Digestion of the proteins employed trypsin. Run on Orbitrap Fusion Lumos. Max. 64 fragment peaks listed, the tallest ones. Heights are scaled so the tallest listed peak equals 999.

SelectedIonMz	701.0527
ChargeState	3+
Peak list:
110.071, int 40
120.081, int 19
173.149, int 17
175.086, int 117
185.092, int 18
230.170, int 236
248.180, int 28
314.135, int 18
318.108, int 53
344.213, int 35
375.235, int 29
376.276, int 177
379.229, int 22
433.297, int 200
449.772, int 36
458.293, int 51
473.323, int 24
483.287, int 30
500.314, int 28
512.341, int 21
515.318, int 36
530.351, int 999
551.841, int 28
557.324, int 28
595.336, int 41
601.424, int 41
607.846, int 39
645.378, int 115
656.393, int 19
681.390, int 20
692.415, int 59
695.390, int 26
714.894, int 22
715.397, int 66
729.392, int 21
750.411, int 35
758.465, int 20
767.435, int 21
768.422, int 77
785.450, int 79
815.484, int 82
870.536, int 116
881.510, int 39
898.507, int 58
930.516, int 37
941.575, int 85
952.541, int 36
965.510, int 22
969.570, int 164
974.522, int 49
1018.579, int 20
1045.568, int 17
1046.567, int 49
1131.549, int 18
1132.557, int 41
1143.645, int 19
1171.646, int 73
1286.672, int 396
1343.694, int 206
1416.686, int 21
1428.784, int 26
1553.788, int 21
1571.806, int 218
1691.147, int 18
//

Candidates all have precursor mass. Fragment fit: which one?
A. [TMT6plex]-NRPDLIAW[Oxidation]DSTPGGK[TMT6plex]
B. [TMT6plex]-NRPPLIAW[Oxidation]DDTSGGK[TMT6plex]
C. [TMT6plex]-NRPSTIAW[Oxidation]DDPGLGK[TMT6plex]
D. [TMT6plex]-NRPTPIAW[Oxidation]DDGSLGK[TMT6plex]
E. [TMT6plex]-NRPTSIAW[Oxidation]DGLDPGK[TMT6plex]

Candidate E. Matched b and y ions: 5 for A, 4 for B, 11 for C, 4 for D and 16 for E.

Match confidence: fairly confident, 90%
Fragment ions: 230.170 is intact tag, 318.108 is int W[Oxidation]D, 344.213 is b1, 376.276 is y1, 433.297 is y2, 449.772 is b6 2+, 483.287 is b2-NH3, 500.314 is b2, 512.341 is y3-H2O, 530.351 is y3, 645.378 is y4, 681.390 is b4-NH3, 758.465 is y5, 767.435 is b5-H2O, 768.422 is b5-NH3, 785.450 is b5, 815.484 is y6, 881.510 is b6-NH3, 930.516 is y7, 941.575 is a7, 952.541 is b7-NH3, 969.570 is b7, 1143.645 is a8, 1171.646 is b8, 1286.672 is b9, 1343.694 is b10, 1553.788 is b12-H2O, 1571.806 is b12